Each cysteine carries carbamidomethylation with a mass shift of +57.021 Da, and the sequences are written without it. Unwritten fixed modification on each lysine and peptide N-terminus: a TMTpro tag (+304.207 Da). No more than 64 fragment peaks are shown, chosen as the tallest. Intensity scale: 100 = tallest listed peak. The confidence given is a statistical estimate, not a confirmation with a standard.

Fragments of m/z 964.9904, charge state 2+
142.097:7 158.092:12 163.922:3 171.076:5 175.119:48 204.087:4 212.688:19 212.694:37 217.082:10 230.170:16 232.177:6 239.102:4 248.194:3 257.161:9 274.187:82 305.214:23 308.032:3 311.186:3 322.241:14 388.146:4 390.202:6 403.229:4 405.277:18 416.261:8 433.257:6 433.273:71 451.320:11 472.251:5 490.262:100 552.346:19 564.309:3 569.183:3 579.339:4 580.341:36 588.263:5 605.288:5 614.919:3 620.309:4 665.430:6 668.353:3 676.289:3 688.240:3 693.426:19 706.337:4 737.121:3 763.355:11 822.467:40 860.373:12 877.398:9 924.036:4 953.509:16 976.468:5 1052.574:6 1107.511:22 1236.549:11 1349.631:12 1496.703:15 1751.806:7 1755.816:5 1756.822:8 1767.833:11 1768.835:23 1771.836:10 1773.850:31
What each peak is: 158.092: y1-NH3, 175.119: y1, 217.082: internal TD, 257.161: y2-NH3, 274.187: y2, 305.214: cleaved tag, 388.146: internal NGTD, 390.202: internal FIE, 403.229: y3, 405.277: a1, 433.273: b1, 472.251: y4-H2O, 490.262: y4, 552.346: a2, 580.341: b2, 588.263: y5-NH3, 605.288: y5, 665.430: a3, 693.426: b3, 706.337: y6, 763.355: y7, 822.467: b4, 860.373: y8-NH3, 877.398: y8, 953.509: b5, 976.468: y9, 1052.574: b6, 1107.511: y10, 1236.549: y11, 1349.631: y12, 1496.703: y13
Assignment: QFIEMVNGTDSEVR (confidence 99%)
Modified residues: only the fixed ones
Calculated monoisotopic mass: 1927.9634 Da
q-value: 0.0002
Residues the ladder does not order: none

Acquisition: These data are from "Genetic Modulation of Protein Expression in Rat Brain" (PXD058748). Taxonomy: Rattus norvegicus. Sample conditions: material: whole brain. Proteins were subjected to digestion with trypsin. Precursors were fragmented using HCD; instrument: Orbitrap Fusion.